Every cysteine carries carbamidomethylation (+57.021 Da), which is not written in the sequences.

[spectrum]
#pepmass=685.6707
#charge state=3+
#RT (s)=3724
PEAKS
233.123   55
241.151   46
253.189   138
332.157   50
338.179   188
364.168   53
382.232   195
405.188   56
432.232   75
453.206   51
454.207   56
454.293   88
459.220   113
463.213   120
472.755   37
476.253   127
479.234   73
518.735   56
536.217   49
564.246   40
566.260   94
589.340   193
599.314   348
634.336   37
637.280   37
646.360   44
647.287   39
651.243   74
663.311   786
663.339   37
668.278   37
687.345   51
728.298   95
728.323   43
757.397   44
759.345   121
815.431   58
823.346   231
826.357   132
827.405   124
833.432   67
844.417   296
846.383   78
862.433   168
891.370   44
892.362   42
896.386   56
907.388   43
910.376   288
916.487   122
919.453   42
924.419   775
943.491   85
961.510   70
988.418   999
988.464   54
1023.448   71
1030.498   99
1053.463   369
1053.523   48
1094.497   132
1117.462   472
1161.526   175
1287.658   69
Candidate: QAYLIGESVALSCPSGM[+15.9949]QK
Reliability: secure
Mods: oxidation on M17 | Elemental formula: C87H143N23O30S2 | Calculated monoisotopic mass: 2053.9813 Da | Mass error: +4.4 ppm | Intensity explained: 41% | Bond coverage: 11 of 18 | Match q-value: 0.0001 | Observed mass: 2053.990 Da
Fragment annotation: y6^2 at 332.157 | y3-NH3 at 405.188 | b4-NH3 at 459.220 | b4 at 476.253 | y4 at 479.234 | y5 at 566.260 | b5 at 589.340 | y6-CH4SO at 599.314 | b6 at 646.360 | y6 at 663.311 | b7-H2O at 757.397 | y7-CH4SO at 759.345 | y7 at 823.346 | b8-H2O at 844.417 | y8-CH4SO at 846.383 | b8 at 862.433 | y8-H2O at 892.362 | y8 at 910.376 | y17-H2O^2 at 919.453 | b9-H2O at 943.491 | b9 at 961.510 | y9 at 1023.448 | y10-CH4SO at 1030.498 | y10 at 1094.497

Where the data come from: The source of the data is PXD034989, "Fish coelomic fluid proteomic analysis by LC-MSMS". Enzymatic digestion was performed using trypsin. Which instrument? timsTOF Pro.